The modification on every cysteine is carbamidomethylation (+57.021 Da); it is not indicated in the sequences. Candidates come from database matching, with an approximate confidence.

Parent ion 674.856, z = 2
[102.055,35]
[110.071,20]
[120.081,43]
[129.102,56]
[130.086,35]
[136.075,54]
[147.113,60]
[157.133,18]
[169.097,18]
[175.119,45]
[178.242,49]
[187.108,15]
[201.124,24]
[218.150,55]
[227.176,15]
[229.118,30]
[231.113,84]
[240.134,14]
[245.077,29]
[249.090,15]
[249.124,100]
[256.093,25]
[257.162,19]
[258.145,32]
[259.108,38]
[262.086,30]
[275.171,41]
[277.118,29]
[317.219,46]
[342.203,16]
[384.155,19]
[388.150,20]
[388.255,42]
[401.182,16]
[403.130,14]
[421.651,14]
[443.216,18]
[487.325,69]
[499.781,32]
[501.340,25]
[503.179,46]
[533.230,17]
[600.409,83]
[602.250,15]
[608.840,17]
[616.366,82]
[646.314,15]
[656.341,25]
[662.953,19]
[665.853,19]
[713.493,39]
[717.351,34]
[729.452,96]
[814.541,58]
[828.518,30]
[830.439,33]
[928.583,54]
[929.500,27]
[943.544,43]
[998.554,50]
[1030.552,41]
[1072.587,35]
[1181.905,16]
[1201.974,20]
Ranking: {"EFEDVIDIIQK": "99%"}
Monoisotopic mass: 1347.6922 Da
Intensity explained: 43%
Cleavages seen: 9 of 10
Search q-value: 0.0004
Protein: Threonine--tRNA ligase (thrS, A0A0S3UHV0)
Residues: 401-411
Protein's organism: Prevotella intermedia
Residues the ladder does not order: E1-F2
Assignments:
249.124	a2+
729.452	y6+
616.366	y5+
147.113	y1+
129.102	y1-H2O+
503.179	b4-H2O+
120.081	immonium F
943.544	y8+
388.255	y3+
275.171	y2+
259.108	b2-H2O+
1072.587	y9+
130.086	y1-NH3+
102.055	a1+
258.145	y2-NH3+
828.518	y7+
277.118	b2+
501.340	y4+
388.150	b3-H2O+
665.853	precursor-H2O++
257.162	y2-H2O+
443.216	int. DVID
342.203	int. IDI
602.250	b5-H2O+

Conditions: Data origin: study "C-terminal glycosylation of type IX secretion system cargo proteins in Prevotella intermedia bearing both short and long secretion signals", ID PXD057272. The sample was taken from Prevotella intermedia ATCC 25611 = DSM 20706. Sample conditions: strain: ATCC 25611; medium: brain-heart infusion and tryptic soy broth with hemin, vitamin K and cysteine; time: 24 h growth. Digestion of the proteins employed trypsin. Data were collected on Orbitrap Fusion Lumos.